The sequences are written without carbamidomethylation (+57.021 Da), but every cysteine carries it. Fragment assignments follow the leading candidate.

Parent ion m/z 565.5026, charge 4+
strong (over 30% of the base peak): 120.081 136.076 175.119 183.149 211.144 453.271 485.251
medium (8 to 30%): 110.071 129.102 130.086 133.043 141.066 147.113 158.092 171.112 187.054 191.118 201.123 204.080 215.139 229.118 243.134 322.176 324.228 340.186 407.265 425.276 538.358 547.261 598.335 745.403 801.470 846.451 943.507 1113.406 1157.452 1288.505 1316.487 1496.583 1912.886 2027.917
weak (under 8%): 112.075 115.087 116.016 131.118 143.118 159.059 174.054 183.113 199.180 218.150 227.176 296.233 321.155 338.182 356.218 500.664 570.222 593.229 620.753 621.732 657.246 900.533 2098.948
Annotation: y1+ +R 175.12; y2+ +Y 338.18; y3+ +F 485.25; y4+ +I 598.34; y5+ +F 745.40; y6+ +T 846.45; y7+ +P 943.51; y18+ 2027.92; y19+ +A 2098.95; b13+ 1316.49; y1-NH3+ 158.09; y2-NH3+ 321.16; b15-H2O+ 1496.58; a1+ 133.04; a2+ 204.08; a13+ 1288.51; immonium F 120.08; immonium Y 136.08
Proposed peptide: CADTATAQGISAMPTFIFYR with a calcium ion in place of two protons (+37.947 Da); the site is not settled, probability 40%; another sequence or form, probability 60%
Measured neutral mass: 2257.981 Da

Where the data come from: Species in the dataset: Spodoptera frugiperda and Trichoplusia ni. Sample details: strain: Sf21; material: cells; extract: tryptic peptides, high pH reversed-phase prefractionated; method: MaxQuant Andromeda peak list, HCD FTMS. The sample was digested using trypsin. Fragment peaks have been charge-reduced to 1+ wherever their charge could be determined.